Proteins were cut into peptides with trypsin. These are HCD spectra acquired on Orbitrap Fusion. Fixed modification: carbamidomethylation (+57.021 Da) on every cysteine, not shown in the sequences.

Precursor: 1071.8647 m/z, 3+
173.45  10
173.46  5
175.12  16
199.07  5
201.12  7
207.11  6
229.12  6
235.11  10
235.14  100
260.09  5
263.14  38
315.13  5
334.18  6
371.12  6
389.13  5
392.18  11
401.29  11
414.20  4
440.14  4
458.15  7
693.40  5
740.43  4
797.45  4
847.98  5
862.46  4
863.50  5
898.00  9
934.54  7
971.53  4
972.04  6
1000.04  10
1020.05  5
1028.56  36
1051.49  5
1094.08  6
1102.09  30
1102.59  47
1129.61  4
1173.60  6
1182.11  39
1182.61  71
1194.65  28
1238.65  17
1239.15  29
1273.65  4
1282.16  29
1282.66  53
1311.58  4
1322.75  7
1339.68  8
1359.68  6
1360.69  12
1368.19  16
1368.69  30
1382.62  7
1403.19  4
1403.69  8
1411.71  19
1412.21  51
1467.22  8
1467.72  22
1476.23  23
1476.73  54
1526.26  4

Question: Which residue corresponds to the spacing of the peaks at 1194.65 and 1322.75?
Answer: Peak-to-peak difference 128.10; matches lysine (K), residue mass 128.09.

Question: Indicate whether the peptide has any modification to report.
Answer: No, none.

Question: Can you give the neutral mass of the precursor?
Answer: 3212.572 Da, the result of (m/z minus 1.00728) times 3.

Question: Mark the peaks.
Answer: 175.12: y1; 401.29: y3; 693.40: y5; 863.50: y7; 934.54: y8; 1194.65: y10; 1322.75: y11; 898.00: y15 2+; 971.53: y16 2+; 1000.04: y17 2+; 1028.56: y18 2+; 1102.09: y19 2+; 1182.11: y20 2+; 1238.65: y21 2+; 1282.16: y22 2+; 1339.68: y23 2+; 1368.19: y24 2+; 1411.71: y25 2+; 1476.23: y26 2+; 263.14: b2; 392.18: b3; 1020.05: y18-NH3 2+; 1173.60: y20-NH3 2+; 1273.65: y22-NH3 2+; 1359.68: y24-NH3 2+; 1403.19: y25-NH3 2+; 1467.22: y26-H2O 2+; 1467.72: y26-NH3 2+; 235.14: a2; 201.12: internal-SL; 207.11: internal-YA-CO; 229.12: internal-VE; 235.11: internal-YA; 260.09: internal-SGD; 334.18: internal-AVY; 389.13: internal-ESGD; 972.04: y16 2+ isotope; 1102.59: y19 2+ isotope; 1182.61: y20 2+ isotope; 1239.15: y21 2+ isotope; 1282.66: y22 2+ isotope; 1368.69: y24 2+ isotope; 1403.69: y25-NH3 2+ isotope; 1412.21: y25 2+ isotope; 1476.73: y26 2+ isotope

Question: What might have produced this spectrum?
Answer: YVESGDSLCFGGFTTNRKPYAAVYEIIR
Reliability: very high

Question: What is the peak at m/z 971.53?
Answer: Assignment for m/z 971.53: y16 2+, i.e. the last 16 residues (FTTNRKPYAAVYEIIR), charge 2+.